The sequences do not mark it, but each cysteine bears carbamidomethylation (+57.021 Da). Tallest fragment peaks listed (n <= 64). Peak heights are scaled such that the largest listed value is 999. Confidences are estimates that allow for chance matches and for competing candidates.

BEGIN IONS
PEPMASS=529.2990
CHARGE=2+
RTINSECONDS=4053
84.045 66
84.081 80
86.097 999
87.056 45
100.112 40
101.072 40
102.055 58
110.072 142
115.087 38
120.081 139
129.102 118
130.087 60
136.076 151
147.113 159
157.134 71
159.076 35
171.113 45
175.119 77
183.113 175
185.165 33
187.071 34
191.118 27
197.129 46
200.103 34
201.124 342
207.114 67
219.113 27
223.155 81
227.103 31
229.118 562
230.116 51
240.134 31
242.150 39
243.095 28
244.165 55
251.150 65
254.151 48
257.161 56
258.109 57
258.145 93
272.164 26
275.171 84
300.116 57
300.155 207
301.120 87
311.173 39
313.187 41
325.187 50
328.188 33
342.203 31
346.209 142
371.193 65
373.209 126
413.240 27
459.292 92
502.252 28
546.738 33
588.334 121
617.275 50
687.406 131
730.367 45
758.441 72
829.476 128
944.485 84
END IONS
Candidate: LDAAVELAQK
ID confidence: confident
Alternatives: none close
Precursor error: +1.8 ppm
Intensity explained: 66%
Cleavages seen: 8 of 9
Source protein: Alanine--tRNA ligase, cytoplasmic (aars-2, O01541)
Measured neutral mass: 1056.583 Da
Order not fixed by the main ion series: L1-D2
Matched peaks:
m/z 84.045: immonium E-H2O
m/z 84.081: immonium K-NH3
m/z 86.097: immonium L/I
m/z 101.072: immonium Q
m/z 102.055: immonium E
m/z 129.102: y1-H2O
m/z 130.087: y1-NH3
m/z 147.113: y1
m/z 159.076: int DA-CO
m/z 171.113: int AV
m/z 187.071: int DA
m/z 200.103: int AQ
m/z 201.124: a2
m/z 229.118: b2
m/z 242.150: int AAV
m/z 257.161: y2-H2O
m/z 258.109: int DAA
m/z 258.145: y2-NH3
m/z 272.164: a3
m/z 275.171: y2
m/z 300.155: b3
m/z 313.187: int LAQ
m/z 342.203: int VEL
m/z 346.209: y3
m/z 371.193: b4
m/z 413.240: int AVEL
m/z 459.292: y4
m/z 588.334: y5
m/z 687.406: y6
m/z 758.441: y7
m/z 829.476: y8

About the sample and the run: The study covers Caenorhabditis elegans and Homo sapiens. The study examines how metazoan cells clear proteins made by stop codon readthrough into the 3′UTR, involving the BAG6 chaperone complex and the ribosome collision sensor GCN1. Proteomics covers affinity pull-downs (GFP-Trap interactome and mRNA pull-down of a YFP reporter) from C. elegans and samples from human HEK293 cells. Digestion: trypsin. The instrument was Q Exactive HF, and the fragmentation method was HCD.